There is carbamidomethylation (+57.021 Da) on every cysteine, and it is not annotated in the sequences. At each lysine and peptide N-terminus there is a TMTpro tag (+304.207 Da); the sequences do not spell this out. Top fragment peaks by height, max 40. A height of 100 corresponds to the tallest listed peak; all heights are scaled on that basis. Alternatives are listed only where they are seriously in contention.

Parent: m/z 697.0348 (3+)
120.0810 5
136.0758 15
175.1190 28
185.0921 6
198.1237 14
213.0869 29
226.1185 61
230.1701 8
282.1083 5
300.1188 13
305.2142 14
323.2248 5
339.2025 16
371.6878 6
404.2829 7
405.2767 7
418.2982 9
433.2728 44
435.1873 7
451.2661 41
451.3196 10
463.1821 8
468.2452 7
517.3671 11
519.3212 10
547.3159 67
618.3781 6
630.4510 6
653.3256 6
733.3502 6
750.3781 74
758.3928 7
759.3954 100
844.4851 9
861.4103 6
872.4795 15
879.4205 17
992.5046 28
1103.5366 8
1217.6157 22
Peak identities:
y1: 175.1190
y3: 451.2661
y5: 653.3256
y6: 750.3781
y7: 879.4205
y8: 992.5046
y10: 1217.6157
b1: 433.2728
b2: 547.3159
b4: 759.3954
b5: 872.4795
y6-NH3: 733.3502
y7-H2O: 861.4103
y9-NH3: 1103.5366
a1: 405.2767
a2: 519.3212
a5: 844.4851
internal-PS: 185.0921
internal-PQ-CO: 198.1237
internal-PD: 213.0869
internal-PQ: 226.1185
internal-PSD-H2O: 282.1083
internal-PSD: 300.1188
internal-IPQ: 339.2025
internal-PSDY: 463.1821
internal-PQLE: 468.2452
immonium Y: 136.0758
whole tag: 305.2142
Proposed sequence: QNPDIPQLEPSDYLR
ID confidence: almost certain, 99%
Modifications: only the fixed ones
Chemical formula: C86[13C]7H146N22[15N]2O30
Calculated monoisotopic mass: 2088.0812 Da
Mass error: +0.6 ppm
Intensity explained: 88%
Bonds covered: 10 of 14
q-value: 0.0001
From protein: Peroxisomal bifunctional enzyme (Ehhadh, P07896)
Residues: 684-698
Organism: Rattus norvegicus
Neutral mass: 2088.083 Da

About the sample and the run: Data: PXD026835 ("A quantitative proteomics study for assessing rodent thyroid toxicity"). Sample source (organism): Rattus norvegicus. Conditions of this sample: strain: Wistar (RjHan:WI), male; material: liver; fraction: 2. The protease here was trypsin. Tandem mass spectra were obtained on Q Exactive HF by means of HCD fragmentation.